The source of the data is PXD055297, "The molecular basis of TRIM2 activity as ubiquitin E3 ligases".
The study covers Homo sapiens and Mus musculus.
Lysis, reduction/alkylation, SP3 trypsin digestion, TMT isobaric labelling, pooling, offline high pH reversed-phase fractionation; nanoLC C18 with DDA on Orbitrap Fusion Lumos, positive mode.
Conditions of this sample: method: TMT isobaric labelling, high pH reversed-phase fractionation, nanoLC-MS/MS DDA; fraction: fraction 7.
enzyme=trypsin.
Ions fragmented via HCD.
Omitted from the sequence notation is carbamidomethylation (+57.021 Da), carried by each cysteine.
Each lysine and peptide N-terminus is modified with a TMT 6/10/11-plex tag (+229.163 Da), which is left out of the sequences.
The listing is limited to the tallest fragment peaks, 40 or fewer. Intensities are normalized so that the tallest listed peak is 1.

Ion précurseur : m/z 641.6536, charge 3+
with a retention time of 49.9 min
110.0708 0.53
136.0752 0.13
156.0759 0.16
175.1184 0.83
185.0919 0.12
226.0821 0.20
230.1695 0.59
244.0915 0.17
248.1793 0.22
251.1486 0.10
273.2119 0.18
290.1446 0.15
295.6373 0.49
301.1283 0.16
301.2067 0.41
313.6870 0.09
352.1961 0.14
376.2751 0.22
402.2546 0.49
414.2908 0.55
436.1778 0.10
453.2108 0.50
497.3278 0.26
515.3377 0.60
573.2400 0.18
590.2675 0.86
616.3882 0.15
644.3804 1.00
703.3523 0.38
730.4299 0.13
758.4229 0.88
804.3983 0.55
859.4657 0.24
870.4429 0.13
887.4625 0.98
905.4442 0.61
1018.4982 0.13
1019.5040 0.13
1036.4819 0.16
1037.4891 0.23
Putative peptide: ALTENEMTTIHYDR
Posterior probability: 99%
Other possibilities: none found
Mods: only the fixed ones; Calculated mass: 1921.9407 Da; Error: -0.9 ppm; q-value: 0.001; Peptide ends: one end was not made by the enzyme; Residues the ladder does not order: none
Fragment annotation:
175.12: y1 +R
290.14: y2 +D
453.21: y3 +Y
590.27: y4 +H
295.64: y4(2+)
703.35: y5 +I
804.40: y6 +T
905.44: y7 +T
1036.48: y8 +M
301.21: b1 +A
414.29: b2 +L
515.34: b3 +T
644.38: b4 +E
758.42: b5 +N
887.46: b6 +E
1018.50: b7 +M
436.18: y3-NH3
573.24: y4-NH3
497.33: b3-H2O
870.44: b6-NH3
273.21: a1
616.39: a4
730.43: a5
859.47: a6
226.08: internal EN-H2O
244.09: internal EN
251.15: internal IH
301.13: internal HY
352.20: internal TIH
110.07: imm H
136.08: imm Y
230.17: intact tag
1019.50: b7 13C